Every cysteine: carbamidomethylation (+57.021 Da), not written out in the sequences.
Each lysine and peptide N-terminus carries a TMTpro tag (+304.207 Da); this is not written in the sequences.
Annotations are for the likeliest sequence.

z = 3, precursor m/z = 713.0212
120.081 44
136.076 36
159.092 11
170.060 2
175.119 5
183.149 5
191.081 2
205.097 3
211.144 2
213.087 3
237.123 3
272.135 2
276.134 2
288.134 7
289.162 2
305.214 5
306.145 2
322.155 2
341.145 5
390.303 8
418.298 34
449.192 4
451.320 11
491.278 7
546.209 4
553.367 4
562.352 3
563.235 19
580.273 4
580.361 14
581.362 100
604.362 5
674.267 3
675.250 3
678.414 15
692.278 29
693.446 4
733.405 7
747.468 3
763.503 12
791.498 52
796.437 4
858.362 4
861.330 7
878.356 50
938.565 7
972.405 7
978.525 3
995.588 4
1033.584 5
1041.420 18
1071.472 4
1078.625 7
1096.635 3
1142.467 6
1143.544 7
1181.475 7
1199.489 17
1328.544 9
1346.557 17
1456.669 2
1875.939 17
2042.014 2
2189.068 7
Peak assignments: 175.119 (y1+); 289.162 (y2+); 449.192 (y3+); 563.235 (y4+); 692.278 (y5+); 878.356 (y6+); 1041.420 (y7+); 1142.467 (y8+); 1199.489 (y9+); 1346.557 (y10+); 418.298 (b1+); 581.362 (b2+); 678.414 (b3+); 791.498 (b4+); 938.565 (b5+); 995.588 (b6+); 1096.635 (b7+); 272.135 (y2-NH3+); 546.209 (y4-NH3+); 674.267 (y5-H2O+); 675.250 (y5-NH3+); 861.330 (y6-NH3+); 1181.475 (y9-H2O+); 1328.544 (y10-H2O+); 1078.625 (b7-H2O+); 390.303 (a1+); 553.367 (a2+); 763.503 (a4+); 183.149 (int PI-CO); 205.097 (int FG); 211.144 (int PI); 288.134 (int FGT-H2O); 306.145 (int FGT); 120.081 (imm(F)); 136.076 (imm(Y)); 159.092 (imm(W)); 305.214 (intact tag)
Proposed peptides: {"IYPIFGTYWENCNR": "99%"}
PTMs: only the fixed ones; Elemental formula: C93[13C]7H142N22[15N]2O26S; Calculated mass: 2136.0423 Da; Precursor error: -0.3 ppm; Protein match: Tubulointerstitial nephritis antigen-like (Tinagl1, Q9EQT5); Protein positions: 110-123; Precursor neutral mass: 2136.042 Da

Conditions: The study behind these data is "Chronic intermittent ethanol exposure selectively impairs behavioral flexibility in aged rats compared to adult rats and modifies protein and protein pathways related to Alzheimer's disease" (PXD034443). Organism: Rattus norvegicus. Sample conditions: material: hippocampus; time: aged (70 weeks old at start); tmt mix: ethanol gavage and water gavage rats; fraction: 19. The proteins underwent trypsin digestion. Instrument used: Q Exactive HF.